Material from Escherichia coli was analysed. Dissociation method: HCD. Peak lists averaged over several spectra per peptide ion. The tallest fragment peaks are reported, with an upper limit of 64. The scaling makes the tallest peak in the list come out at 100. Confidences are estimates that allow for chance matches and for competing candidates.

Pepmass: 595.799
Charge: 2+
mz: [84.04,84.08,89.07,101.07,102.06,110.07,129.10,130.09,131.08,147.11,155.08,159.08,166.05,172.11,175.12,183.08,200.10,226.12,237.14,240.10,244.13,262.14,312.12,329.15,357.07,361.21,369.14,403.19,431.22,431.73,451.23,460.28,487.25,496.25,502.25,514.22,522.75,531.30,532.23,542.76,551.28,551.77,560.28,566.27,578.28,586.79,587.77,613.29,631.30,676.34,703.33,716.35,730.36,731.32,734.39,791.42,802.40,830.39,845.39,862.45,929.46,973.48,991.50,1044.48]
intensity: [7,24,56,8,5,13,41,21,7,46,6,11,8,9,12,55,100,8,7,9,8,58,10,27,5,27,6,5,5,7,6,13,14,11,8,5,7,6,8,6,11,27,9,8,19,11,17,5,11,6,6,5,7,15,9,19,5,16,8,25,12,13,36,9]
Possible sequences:
1) AQEAGHHVVDK 0.99
Monoisotopic mass: 1189.5840 Da
Protein match: Molybdenum cofactor biosynthesis protein B (moaB, P0AEZ9)
Residues whose order the peaks leave open: none
Peak labels: y1 147.11, y2 262.14, y3 361.21, y4 460.28, y6 734.39, y7 791.42, y8 862.45, y8 2+ 431.73, y9 991.50, y9 2+ 496.25, y10 2+ 560.28, b2 200.10, b3 329.15, b7 731.32, b8 830.39, b9 929.46, b10 1044.48, b10 2+ 522.75, y1-H2O 129.10, y1-NH3 130.09, y2-H2O 244.13, y9-H2O 973.48, y9-H2O 2+ 487.25, y10-H2O 2+ 551.28, y10-NH3 2+ 551.77, b2-NH3 183.08, b3-NH3 312.12, a2 172.11, a7 703.33, a8 802.40, prec-H2O 2+ 586.79, int. HV 237.14, int. AGHH 403.19, int. GHHV 431.22, int. HVVD 451.23, imm E-H2O 84.04, imm K-NH3 84.08, imm Q 101.07, imm E 102.06, imm H 110.07